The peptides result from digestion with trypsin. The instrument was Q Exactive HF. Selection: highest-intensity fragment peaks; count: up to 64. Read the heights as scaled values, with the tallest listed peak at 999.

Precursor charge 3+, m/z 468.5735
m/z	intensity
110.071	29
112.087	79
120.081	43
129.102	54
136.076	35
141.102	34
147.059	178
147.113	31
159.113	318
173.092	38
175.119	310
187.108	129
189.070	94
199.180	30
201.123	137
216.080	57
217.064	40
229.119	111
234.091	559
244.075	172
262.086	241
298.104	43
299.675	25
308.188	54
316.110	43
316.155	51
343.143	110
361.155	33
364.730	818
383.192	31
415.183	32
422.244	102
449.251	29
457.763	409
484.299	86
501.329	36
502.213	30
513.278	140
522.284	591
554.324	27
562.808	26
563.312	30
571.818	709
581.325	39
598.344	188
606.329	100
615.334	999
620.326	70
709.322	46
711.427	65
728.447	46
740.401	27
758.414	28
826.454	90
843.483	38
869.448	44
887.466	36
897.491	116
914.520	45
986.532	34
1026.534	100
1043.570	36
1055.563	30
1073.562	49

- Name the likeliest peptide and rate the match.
  (+43.01)-MSVEADINGLRR
Match probability: 85%
Could also be: none

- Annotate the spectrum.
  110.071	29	?
112.087	79	immonium R-NH3
120.081	43	?
129.102	54	?
136.076	35	?
141.102	34	?
147.059	178	a1
147.113	31	?
159.113	318	internal SV-CO
173.092	38	?
175.119	310	y1
187.108	129	internal SV
189.070	94	?
199.180	30	?
201.123	137	internal VE-CO
216.080	57	?
217.064	40	?
229.119	111	internal VE
234.091	559	a2
244.075	172	b2-H2O
262.086	241	b2
298.104	43	?
299.675	25	y5-NH3²⁺
308.188	54	y5²⁺
316.110	43	?
316.155	51	?
343.143	110	b3-H2O
361.155	33	b3
364.730	818	y6²⁺
383.192	31	?
415.183	32	internal VEAD
422.244	102	y7²⁺
449.251	29	y8-NH3²⁺
457.763	409	y8²⁺
484.299	86	y4-NH3
501.329	36	y4
502.213	30	?
513.278	140	y9-H2O²⁺
522.284	591	y9²⁺
554.324	27	?
562.808	26	y10-H2O²⁺
563.312	30	y10-H2O²⁺ isotope
571.818	709	y10²⁺
581.325	39	?
598.344	188	y5-NH3
606.329	100	y11-H2O²⁺
615.334	999	y11²⁺
620.326	70	?
709.322	46	?
711.427	65	y6-NH3
728.447	46	y6
740.401	27	?
758.414	28	?
826.454	90	y7-NH3
843.483	38	y7
869.448	44	?
887.466	36	?
897.491	116	y8-NH3
914.520	45	y8
986.532	34	?
1026.534	100	y9-NH3
1043.570	36	y9
1055.563	30	?
1073.562	49	?

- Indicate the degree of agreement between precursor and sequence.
  The calculated m/z equals 468.5735; accordingly, the error equals 0.0 ppm.

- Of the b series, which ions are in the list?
  b2 and b3.

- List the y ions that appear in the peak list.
  y1, y4, y5, y6, y7, y8, y9, y10 and y11.